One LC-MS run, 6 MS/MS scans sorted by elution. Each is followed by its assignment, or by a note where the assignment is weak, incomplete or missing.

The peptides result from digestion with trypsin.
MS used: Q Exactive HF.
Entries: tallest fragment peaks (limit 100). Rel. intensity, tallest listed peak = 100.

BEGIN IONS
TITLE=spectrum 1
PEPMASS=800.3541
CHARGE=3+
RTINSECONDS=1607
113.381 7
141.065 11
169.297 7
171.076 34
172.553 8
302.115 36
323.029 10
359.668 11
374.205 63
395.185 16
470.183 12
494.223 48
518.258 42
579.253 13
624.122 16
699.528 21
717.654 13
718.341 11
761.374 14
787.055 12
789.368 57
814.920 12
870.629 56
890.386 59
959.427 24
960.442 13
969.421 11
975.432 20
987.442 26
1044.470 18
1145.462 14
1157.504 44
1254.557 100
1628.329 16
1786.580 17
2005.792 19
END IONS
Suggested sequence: GEP[Oxidation]GPQGHAGAP[Oxidation]GPP[Oxidation]GPP[Oxidation]GSDGSP[Oxidation]GGK
Confidence: very weak
Identified fragments:
1254.557 → y14
374.205 → y4
890.386 → y10
494.223 → y11^2
1157.504 → y13
518.258 → y6
171.076 → int(P[Oxidation]G)
987.442 → y11
975.432 → b11
1044.470 → y12
579.253 → y13^2
969.421 → y11-18

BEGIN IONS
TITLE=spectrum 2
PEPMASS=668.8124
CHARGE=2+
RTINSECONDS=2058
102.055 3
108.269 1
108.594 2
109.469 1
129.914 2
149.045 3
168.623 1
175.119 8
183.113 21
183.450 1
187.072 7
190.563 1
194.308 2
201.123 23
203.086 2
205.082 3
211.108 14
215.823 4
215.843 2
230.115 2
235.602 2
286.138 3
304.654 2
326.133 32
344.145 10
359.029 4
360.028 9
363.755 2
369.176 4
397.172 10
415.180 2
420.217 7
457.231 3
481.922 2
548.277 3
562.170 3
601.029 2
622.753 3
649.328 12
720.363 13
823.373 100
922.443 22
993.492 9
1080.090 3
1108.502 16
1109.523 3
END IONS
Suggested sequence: EVDAVCATQSGTR
Confidence: strong
Identified fragments:
823.373 → y8
326.133 → b3-18
201.123 → a2
922.443 → y9
1108.502 → y11
211.108 → b2-18
720.363 → y7
649.328 → y6
397.172 → b4-18
344.145 → b3
175.119 → y1
187.072 → int(DA)
420.217 → y4
548.277 → y5
102.055 → a1
286.138 → int(VDA)
230.115 → int(TQ)
415.180 → b4
203.086 → int(VC)

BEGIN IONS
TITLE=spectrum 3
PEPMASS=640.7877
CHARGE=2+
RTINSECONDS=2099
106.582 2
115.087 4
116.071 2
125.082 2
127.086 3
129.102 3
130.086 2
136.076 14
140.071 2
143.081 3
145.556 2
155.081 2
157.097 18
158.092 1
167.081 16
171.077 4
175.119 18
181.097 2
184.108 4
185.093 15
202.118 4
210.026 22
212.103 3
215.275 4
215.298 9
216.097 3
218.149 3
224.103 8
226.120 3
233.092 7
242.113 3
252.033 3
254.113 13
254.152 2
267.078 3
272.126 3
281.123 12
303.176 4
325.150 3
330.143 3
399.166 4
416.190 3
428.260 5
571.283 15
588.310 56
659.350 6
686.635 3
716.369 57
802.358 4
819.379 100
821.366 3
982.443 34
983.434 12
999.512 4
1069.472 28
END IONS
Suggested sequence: GGPSYCGAPTSQR
Confidence: strong
Identified fragments:
819.379 → y8
716.369 → y7
588.310 → y5
982.443 → y9
1069.472 → y10
175.119 → y1
157.097 → int(PS-28)
167.081 → int(PS-18)
571.283 → y5-17
185.093 → int(PS)
136.076 → imm(Y)
281.123 → b4-18
224.103 → int(GPS-18)
659.350 → y6
802.358 → y8-17
303.176 → y2
184.108 → a3
226.120 → int(GAP)
242.113 → int(GPS)
127.086 → int(GP-28)
216.097 → int(SQ)
212.103 → b3
267.078 → int(YC)
155.081 → int(GP)
158.092 → y1-17

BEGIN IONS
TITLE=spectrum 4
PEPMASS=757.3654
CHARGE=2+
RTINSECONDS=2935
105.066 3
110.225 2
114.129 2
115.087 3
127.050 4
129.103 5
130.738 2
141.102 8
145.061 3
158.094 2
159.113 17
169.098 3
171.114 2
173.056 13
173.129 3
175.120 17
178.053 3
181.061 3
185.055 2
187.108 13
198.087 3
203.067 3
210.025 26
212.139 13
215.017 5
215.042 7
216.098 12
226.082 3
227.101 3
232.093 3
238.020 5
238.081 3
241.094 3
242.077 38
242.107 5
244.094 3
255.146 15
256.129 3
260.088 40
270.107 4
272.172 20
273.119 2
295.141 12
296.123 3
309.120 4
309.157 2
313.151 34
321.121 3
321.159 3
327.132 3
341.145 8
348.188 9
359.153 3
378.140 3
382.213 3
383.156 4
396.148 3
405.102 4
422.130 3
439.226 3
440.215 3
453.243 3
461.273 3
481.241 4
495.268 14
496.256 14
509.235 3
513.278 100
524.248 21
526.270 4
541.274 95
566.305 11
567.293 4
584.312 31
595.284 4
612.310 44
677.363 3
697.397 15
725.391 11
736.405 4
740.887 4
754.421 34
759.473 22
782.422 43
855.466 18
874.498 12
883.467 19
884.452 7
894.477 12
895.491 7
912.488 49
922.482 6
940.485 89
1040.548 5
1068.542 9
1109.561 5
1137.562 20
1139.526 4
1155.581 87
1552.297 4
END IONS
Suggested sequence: GDSVS[Formyl]QGTGLAPGSPR
Confidence: weak
Alternative assignments: GDSVSQGT[Formyl]GLAPGSPR (very weak); GDSVSQGTGLAPGS[Formyl]PR (very weak)
These differ only in where the modification sits.
Identified fragments for the first candidate:
513.278 → y5
1155.581 → y12
912.488 → y10
260.088 → b3
242.077 → b3-18
754.421 → y8
313.151 → int(APGS)
584.312 → y6
1137.562 → y12-18
272.172 → y2
855.466 → y9
175.120 → y1
159.113 → int(SV-28)
255.146 → y2-17
697.397 → y7
496.256 → y5-17
495.268 → y5-18
187.108 → int(SV)
173.056 → b2
216.098 → int(GTG)
894.477 → y10-18
566.305 → y6-18
141.102 → int(AP-28)
341.145 → b4-18
1040.548 → y11
736.405 → y8-18
567.293 → y6-17
226.082 → int(S[Formyl]Q-18)
203.067 → int(DS)
145.061 → a2
244.094 → int(S[Formyl]Q)
198.087 → int(GTG-18)
359.153 → b4
232.093 → a3
169.098 → int(AP)
185.055 → int(DS-18)
158.094 → y1-17
171.114 → int(GL)

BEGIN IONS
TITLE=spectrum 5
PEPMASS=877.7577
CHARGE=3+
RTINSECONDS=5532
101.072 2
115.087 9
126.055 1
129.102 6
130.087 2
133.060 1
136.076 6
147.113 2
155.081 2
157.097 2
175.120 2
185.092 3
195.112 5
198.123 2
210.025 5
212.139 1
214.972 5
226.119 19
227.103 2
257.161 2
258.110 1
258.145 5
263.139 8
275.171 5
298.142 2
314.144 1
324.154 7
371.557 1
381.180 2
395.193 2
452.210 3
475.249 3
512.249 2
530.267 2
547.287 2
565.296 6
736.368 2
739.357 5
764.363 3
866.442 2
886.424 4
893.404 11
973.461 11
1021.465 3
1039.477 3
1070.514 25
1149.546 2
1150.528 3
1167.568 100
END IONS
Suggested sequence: LGPPEAPSSTGTGSPQPPSFTYAQ[Deamidated]QK
Confidence: strong
Calculated monoisotopic mass: 2630.2500 Da; Precursor error: +0.5 ppm; Residues whose order the peaks leave open: L1-A6, P7-Q16, T21-Y22, A23-Q24
Identified fragments:
1167.568 → y10
1070.514 → y9
226.119 → int(PQ)
973.461 → y8
324.154 → int(PPE)
129.102 → y1-18
565.296 → b6
136.076 → imm(Y)
739.357 → y6
258.145 → y2-17
195.112 → int(PP)
275.171 → y2
886.424 → y7
475.249 → y4
185.092 → int(PS)
1149.546 → y10-18
395.193 → int(PPEA)
198.123 → int(PQ-28)
257.161 → y2-18
157.097 → int(PS-28)
147.113 → y1
130.087 → y1-17
101.072 → imm(Q)
547.287 → b6-18
155.081 → int(GP)
227.103 → int(PE)
298.142 → int(PEA)
258.110 → int(Q[Deamidated]Q)

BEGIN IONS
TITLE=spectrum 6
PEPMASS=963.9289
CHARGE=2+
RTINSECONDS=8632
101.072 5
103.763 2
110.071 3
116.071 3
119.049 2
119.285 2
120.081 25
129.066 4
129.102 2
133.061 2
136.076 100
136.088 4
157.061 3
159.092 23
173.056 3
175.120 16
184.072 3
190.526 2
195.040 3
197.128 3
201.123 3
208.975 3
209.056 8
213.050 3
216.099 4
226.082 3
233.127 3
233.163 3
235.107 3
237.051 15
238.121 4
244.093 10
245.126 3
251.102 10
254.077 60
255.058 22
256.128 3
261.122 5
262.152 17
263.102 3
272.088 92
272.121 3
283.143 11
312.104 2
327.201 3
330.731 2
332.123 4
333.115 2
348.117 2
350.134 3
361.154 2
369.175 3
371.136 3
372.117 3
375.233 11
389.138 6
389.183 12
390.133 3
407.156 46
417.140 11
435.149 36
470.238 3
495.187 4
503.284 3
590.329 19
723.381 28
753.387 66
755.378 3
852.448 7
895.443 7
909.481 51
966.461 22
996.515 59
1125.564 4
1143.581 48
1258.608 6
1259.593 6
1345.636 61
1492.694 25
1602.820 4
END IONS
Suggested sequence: [Acetyl]-NDYFSDFSGVYSQISR
Confidence: strong
Calculated monoisotopic mass: 1925.8432 Da; Precursor error: +0.0 ppm; Residues whose order the peaks leave open: none
Identified fragments:
136.076 → imm(Y)
272.088 → b2
753.387 → y6
1345.636 → y12
254.077 → b2-18
996.515 → y9
909.481 → y8
1143.581 → y10
407.156 → a3
435.149 → b3
1492.694 → y13
120.081 → imm(F)
255.058 → b2-17
590.329 → y5
262.152 → y2
175.120 → y1
375.233 → y3
417.140 → b3-18
251.102 → int(YS)
244.093 → a2
852.448 → y7
1258.608 → y11
101.072 → imm(Q)
332.123 → int(FSD-18)
129.066 → a1
1125.564 → y10-18
216.099 → int(SQ)
350.134 → int(FSD)
201.123 → int(IS)
245.126 → y2-17
157.061 → b1
503.284 → y4
263.102 → int(DF)
235.107 → int(FS)